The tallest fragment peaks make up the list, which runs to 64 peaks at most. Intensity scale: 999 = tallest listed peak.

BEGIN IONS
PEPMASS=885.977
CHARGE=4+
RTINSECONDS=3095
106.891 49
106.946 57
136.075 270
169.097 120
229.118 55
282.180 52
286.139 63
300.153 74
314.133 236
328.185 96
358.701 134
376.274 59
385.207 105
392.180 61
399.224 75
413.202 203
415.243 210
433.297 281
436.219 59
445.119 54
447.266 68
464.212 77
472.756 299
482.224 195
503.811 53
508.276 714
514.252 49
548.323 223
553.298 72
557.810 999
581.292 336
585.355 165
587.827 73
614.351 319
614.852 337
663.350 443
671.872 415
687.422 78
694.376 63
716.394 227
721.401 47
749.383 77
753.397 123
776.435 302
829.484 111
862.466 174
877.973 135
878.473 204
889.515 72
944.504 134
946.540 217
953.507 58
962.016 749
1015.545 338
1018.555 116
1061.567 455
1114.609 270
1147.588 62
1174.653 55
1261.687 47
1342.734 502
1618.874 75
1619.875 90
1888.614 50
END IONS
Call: (tmt)-GVQAMLDAVIDYLPAPTDVPAIN(deam)GLLDDGK(tmt) (prob. 0.90)
Elemental formula: C153[13C]8H260N34[15N]2O50S
Calculated mass: 3539.8839 Da
Bonds covered: 21 of 29
Neutral mass: 3539.879 Da
Stretches of unproven order: G1-A4, I10-D11, P14-A15, P16-D18, P20-A21
Interpreted peaks:
376.274  y1
433.297  y2
548.323  y3
663.350  y4
776.435  y5
889.515  y6
946.540  y7
1061.567  y8
1174.653  y9
587.827  y9^2
671.872  y11^2
721.401  y12^2
877.973  y15^2
962.016  y17^2
1018.555  y18^2
585.355  b4
716.394  b5
829.484  b6
944.504  b7
1015.545  b8
1114.609  b9
1342.734  b11
1618.874  b13
953.507  y17-NH3^2
169.097  int(PA)
229.118  int(LD)
282.180  int(LPA)
286.139  int(DAV)
300.153  int(LDA)
314.133  int(PTD)
328.185  int(VID)
392.180  int(IDY)
399.224  int(LDAV)
413.202  int(PTDV)
482.224  int(PAPTD)
581.292  int(PAPTDV)
136.075  Imm-Y
878.473  y15^2+i
1619.875  b13+i

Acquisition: Digestion: trypsin. Fragment ions were generated by HCD.